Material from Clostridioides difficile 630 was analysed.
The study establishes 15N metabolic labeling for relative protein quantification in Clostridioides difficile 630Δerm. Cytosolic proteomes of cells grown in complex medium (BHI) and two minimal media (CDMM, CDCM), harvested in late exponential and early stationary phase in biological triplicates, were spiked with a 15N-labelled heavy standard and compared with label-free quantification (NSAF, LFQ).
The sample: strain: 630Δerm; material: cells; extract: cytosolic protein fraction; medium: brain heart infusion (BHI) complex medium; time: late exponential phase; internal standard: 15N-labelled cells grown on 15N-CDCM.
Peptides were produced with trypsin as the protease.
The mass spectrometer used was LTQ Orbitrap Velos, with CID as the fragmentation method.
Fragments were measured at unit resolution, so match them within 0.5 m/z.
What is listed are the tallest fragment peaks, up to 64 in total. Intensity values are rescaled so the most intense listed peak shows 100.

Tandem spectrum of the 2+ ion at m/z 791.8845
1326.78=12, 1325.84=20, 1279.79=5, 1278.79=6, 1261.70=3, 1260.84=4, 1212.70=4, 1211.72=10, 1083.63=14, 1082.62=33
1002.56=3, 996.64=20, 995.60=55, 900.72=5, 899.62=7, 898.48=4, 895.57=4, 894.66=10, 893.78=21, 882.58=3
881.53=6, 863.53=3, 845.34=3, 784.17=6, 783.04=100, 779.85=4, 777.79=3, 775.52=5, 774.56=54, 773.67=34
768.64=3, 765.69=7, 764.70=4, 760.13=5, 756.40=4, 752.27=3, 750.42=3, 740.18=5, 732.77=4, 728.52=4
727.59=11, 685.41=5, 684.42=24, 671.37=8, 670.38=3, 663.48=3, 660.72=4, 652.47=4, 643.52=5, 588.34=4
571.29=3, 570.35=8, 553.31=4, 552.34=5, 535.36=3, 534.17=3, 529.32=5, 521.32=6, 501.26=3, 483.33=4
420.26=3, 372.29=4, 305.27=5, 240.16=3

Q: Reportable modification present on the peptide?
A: No, none to report.

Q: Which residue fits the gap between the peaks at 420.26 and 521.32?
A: That is a gap of 101.06, so it matches threonine (T) (residue mass 101.05).

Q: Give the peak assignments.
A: {"y3 +SAK": 305.27, "y4 +D": 420.26, "y5 +T": 521.32, "y6 +Y": 684.42, "y8 +TI": 898.48, "y9 +P": 995.60, "y10 +S": 1082.62, "y11 +E": 1211.72, "y12 +N": 1325.84, "y12(2+)": 663.48, "y13(2+) +K": 727.59, "b3 +EKN": 372.29, "b4 +E": 501.26, "b5 +S": 588.34, "b6 +P": 685.41, "b8 +TI": 899.62, "b11 +YTD": 1278.79, "b2-H2O": 240.16, "b4-H2O": 483.33, "b5-H2O": 570.35, "p-H2O(2+)": 783.04, "b8 isotope": 900.72, "y9 isotope": 996.64, "y10 isotope": 1083.63, "y11 isotope": 1212.70, "b11 isotope": 1279.79, "y12 isotope": 1326.78}

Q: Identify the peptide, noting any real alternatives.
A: EKNESPTIYTDSAK
Posterior probability: 0.99

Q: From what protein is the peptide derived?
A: Glycogen biosynthesis protein (glgD, Q18A80), residues 280 to 293.

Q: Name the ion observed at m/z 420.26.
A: Ion y4 is the peak at m/z 420.26: the last 4 residues (DSAK), charge 1+.

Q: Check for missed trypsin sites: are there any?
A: 1 (after K2).